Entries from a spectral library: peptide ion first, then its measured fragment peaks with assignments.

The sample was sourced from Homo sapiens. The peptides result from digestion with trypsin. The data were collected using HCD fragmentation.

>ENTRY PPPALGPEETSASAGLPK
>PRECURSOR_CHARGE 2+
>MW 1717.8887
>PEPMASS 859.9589
Peak m/z Abundance Annotation
1 244.167 100 y2
2 811.430 83 y17 2+
3 129.103 40 y1-H2O
4 226.156 29 y2-H2O
5 126.056 26
6 476.291 25 b5
7 1244.627 20 y13 iso1
8 1243.630 20 y13
9 147.113 19 y1
10 195.114 19 b2
11 1186.599 19 y12
12 1524.794 18 y16
13 363.205 18 b4
14 1475.730 16 b16
15 169.098 16 internal-PA
16 1525.750 14
17 175.119 14
18 762.889 13 y16 2+
19 1476.705 13
20 851.427 12 parent-NH3 2+
21 914.495 12
22 689.357 11
23 448.289 11 a5
24 812.418 11
25 960.490 10 y10
26 414.270 10 y4
27 379.234 10 internal-PPAL
28 740.362 10
29 130.086 9 y1-NH3
30 1356.672 9
31 351.236 8
32 266.149 8 internal-PPA
33 850.926 8
34 888.446 8 b9
35 572.339 8 y6
36 136.076 8
37 200.140 7
38 529.762 5
39 831.454 5 y9
40 155.082 5 internal-GP
41 1378.635 5
42 565.283 5
43 1266.590 5
44 1362.648 5 b15
45 1000.445 5
46 533.307 5 b6
47 1447.712 5
48 730.405 4 y8
49 167.118 4 a2
50 209.128 4
51 759.396 4 b8
52 1216.579 4 b13-H2O
53 521.257 4
54 520.758 4
55 1265.583 4
56 664.348 4
57 982.437 4
58 608.803 4
59 983.452 4
60 485.308 4 y5
61 1318.600 4
62 402.247 4
63 226.083 3
64 211.143 3 internal-LP
END
Conf.: secure

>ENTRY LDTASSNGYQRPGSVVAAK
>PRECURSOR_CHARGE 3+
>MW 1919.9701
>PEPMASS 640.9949
Peak m/z Abundance Annotation
1 760.895 100 y15 2+
2 846.938 65 y17 2+
3 796.415 46 y16 2+
4 229.119 43 b2
5 717.379 34 y14 2+
6 904.451 34 y18 2+
7 201.124 25 a2
8 558.957 20
9 330.166 18 b3
10 673.864 15 y13 2+
11 289.187 13 y3
12 183.113 13
13 616.843 13 y12 2+
14 895.944 13 y18-NH3 2+
15 218.150 13 y2
16 597.302 12
17 312.155 12 b3-H2O
18 145.097 12 y3 2+
19 147.113 12 y1
20 895.447 11 y18-H2O 2+
21 129.103 10 y1-H2O
22 728.432 10 y8
23 527.294 10
24 173.093 9 internal-TA
25 752.387 9 y15-NH3 2+
26 383.193 8 b4-H2O
27 355.197 7
28 751.886 7 y15-H2O 2+
29 634.992 7 parent-H2O 3+
30 315.040 6
31 311.171 6
32 130.087 6 y1-NH3
33 838.425 6 y17-NH3 2+
34 388.256 6 y4
35 878.470 6
36 217.083 6 internal-DT
37 1303.633 5
38 1232.616 5
39 884.526 4 y9
40 787.900 4 y16-NH3 2+
41 270.109 4
42 665.346 4 y13-NH3 2+
43 742.879 4
44 1374.677 4
45 242.114 4 internal-PGS
46 199.072 4 internal-DT-H2O
47 286.140 4
48 1204.601 4
49 506.799 4 y10 2+
50 965.440 3
51 157.134 3
52 837.930 3 y17-H2O 2+
53 879.461 3
54 442.769 3 y9 2+
55 591.305 3
56 1475.717 3
57 650.350 3
58 793.360 3
59 788.417 3
60 787.410 2 y16-H2O 2+
61 401.202 2 b4
62 357.141 2
63 565.295 2
64 260.124 2 internal-TAS
END
Conf.: secure

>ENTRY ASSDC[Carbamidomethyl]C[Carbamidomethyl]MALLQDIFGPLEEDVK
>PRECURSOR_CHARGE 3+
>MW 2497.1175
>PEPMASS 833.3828
Peak m/z Abundance Annotation
1 1033.516 100 y9
2 886.449 100 y8
3 829.426 45 y7
4 996.349 41 b9
5 357.177 37 internal-LQD
6 120.081 34 immonium F
7 244.092 33 internal-QD
8 883.264 25 b8
9 1352.504 22 b12
10 1261.608 21 y11
11 1109.419 18
12 242.148 18 internal-LQ
13 619.291 15 y5
14 1262.636 15
15 490.248 10 y4
16 584.255 9 internal-PLEED
17 865.257 9 b8-H2O
18 101.071 8 immonium Q
19 246.180 8 y2
20 415.218 8 y7 2+
21 812.241 8 b7
22 977.428 8
23 1146.610 8 y10
24 147.112 7 y1
25 129.102 7 y1-H2O
26 817.385 7
27 704.420 6
28 397.204 6 internal-GPLE
29 838.264 6
30 794.221 6 b7-H2O
31 1035.508 6
32 517.262 6 y9 2+
33 470.259 5 internal-LLQD
34 1110.449 5
35 227.065 5
36 183.148 5
37 1373.612 5
38 340.150 5
39 790.724 5
40 681.186 5 b6
41 951.348 5
42 620.286 4
43 136.075 4
44 444.230 4
45 741.335 4
46 299.169 4
47 654.165 4
48 139.050 4
49 195.115 4
50 476.200 4 internal-C[Carbamidomethyl]MAL
51 261.664 4
52 138.368 4
53 146.260 3
END
Conf.: secure